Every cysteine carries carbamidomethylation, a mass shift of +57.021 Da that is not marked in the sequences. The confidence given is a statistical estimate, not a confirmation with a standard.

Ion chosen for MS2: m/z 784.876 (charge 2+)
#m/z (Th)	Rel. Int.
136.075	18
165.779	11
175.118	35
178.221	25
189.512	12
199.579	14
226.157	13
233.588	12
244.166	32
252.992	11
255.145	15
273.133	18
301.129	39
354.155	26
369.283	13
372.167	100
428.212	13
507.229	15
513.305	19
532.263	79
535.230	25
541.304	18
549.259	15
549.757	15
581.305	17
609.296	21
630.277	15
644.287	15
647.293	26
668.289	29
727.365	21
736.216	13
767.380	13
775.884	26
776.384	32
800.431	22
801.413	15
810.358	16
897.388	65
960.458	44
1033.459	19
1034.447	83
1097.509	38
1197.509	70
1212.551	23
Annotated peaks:
175.118,y1
800.431,y7
960.458,y8
1097.509,y9
549.259,y9^2
1212.551,y10
727.365,y12^2
609.296,b5
255.145,y2-NH3
581.305,a5
775.884,prec-H2O^2
549.757,y9^2 13C
776.384,prec-H2O^2 13C
Proposed peptide: DKLDHCLQEASPR (confidence 98%)
Modifications: only the fixed ones
Bonds covered: 6 of 12
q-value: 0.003
Protein match: GH3 domain-containing protein (GHDC, Q8N2G8)
Order not shown by the fragments: K2-L3, L7-P12

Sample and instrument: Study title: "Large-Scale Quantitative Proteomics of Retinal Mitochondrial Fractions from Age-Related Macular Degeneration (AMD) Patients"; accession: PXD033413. Material from Homo sapiens was analysed. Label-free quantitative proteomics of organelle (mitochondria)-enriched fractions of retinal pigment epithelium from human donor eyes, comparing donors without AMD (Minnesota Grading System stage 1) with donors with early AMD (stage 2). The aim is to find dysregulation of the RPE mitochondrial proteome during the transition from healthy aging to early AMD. Sample details: material: retinal pigment epithelium, organelle-enriched fraction; clinical group: early AMD (Minnesota Grading System stage 2). The protease used was trypsin. Instrument of acquisition: Orbitrap Fusion Lumos.